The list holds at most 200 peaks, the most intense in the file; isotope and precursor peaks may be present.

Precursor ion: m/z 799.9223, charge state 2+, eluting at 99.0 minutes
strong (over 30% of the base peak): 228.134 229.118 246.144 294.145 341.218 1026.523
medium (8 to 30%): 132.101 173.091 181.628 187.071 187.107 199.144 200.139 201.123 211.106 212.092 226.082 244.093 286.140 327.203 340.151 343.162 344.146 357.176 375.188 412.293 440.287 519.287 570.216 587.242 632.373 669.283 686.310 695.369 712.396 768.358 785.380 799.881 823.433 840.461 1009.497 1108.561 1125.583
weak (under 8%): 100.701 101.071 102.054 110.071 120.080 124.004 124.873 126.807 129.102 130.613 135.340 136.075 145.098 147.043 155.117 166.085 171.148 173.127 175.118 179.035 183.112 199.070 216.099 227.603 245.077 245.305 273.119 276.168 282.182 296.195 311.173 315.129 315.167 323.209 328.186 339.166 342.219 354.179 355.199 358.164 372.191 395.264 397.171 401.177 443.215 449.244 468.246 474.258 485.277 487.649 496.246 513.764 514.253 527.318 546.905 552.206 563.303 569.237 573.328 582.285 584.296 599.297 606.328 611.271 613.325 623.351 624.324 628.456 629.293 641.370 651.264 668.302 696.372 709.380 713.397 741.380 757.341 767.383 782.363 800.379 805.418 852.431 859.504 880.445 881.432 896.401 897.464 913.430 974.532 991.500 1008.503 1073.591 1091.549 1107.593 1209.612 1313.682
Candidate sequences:
#1 LNLVSNAQGEVVENL	0.99
Formula: C68H115N19O25 | Precursor error: -0.7 ppm | Intensity explained: 58% | Measured neutral mass: 1597.830 Da | Residues the ladder does not order: L1-N2
Peak annotations: y1 at 132.101 | y2 at 246.144 | y3 at 375.188 | y4 at 474.258 | y5 at 573.328 | b2 at 228.134 | b3 at 341.218 | b4 at 440.287 | b5 at 527.318 | b6 at 641.370 | b7 at 712.396 | b8 at 840.461 | b9 at 897.464 | b10 at 1026.523 | b11 at 1125.583 | y2-NH3 at 229.118 | y3-H2O at 357.176 | y3-NH3 at 358.164 | y7-H2O at 741.380 | b2-NH3 at 211.106 | b3-H2O at 323.209 | b6-H2O at 623.351 | b6-NH3 at 624.324 | b7-NH3 at 695.369 | b8-NH3 at 823.433 | b9-NH3 at 880.445 | b10-H2O at 1008.503 | b10-NH3 at 1009.497 | b11-H2O at 1107.593 | b11-NH3 at 1108.561 | a2 at 200.139 | a4 at 412.293 | internal VV-CO at 171.148 | internal GE at 187.071 | internal VS at 187.107 | internal VV at 199.144 | internal EN-CO at 216.099 | internal EN-H2O at 226.082 | internal EN at 244.093 | internal SNA at 273.119 | internal GEV at 286.140 | internal QGE at 315.129 | internal NLV at 327.203 | internal EVV at 328.186 | internal VEN at 343.162 | internal VSNA at 372.191 | internal SNAQ at 401.177 | immonium Q at 101.071 | immonium E at 102.054 | b3 iso1 at 342.219 | b7-NH3 iso1 at 696.372 | b7 iso1 at 713.397

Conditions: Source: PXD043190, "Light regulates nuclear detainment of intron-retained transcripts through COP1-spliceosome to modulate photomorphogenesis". The sample was obtained from Arabidopsis thaliana. Recorded for this sample: genotype: DCS2 overexpression (YFP tag); treatment: immunoprecipitation bait DCS2 (YFP tag). Digestion: trypsin. Fragmentation was carried out by HCD, with Orbitrap Fusion as the instrument.